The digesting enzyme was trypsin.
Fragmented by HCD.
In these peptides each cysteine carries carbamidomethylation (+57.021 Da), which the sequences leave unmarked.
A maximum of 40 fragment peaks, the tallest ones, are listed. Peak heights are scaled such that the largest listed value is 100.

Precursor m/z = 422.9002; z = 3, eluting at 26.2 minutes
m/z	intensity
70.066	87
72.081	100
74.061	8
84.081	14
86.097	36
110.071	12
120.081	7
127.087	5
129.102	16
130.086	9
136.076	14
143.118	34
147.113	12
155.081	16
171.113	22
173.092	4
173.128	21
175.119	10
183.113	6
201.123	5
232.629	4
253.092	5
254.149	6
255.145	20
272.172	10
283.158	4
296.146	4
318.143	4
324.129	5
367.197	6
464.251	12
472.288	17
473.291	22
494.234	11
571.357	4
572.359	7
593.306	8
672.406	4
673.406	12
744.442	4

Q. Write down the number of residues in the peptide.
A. Length: 12 residues.

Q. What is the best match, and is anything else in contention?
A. AVAHDVPIPGYK, firm, 99%

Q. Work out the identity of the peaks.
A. 147.113 y1, 74.061 y1^2, 367.197 y3, 464.251 y4, 232.629 y4^2, 171.113 b2, 494.234 b5, 593.306 b6, 129.102 y1-H2O, 130.086 y1-NH3, 143.118 a2, 127.087 internal PG-CO, 155.081 internal PG, 253.092 internal HD, 318.143 internal PGY, 324.129 internal AHD, 70.066 imm. P, 72.081 imm. V, 84.081 imm. K-NH3, 86.097 imm. L/I, 110.071 imm. H, 136.076 imm. Y

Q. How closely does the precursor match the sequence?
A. Theoretical m/z = 422.8996, thus error = +1.5 ppm.

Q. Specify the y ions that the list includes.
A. y1, y3 and y4.

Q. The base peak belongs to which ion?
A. What appears at m/z 72.081 is imm. V, namely the immonium ion of valine.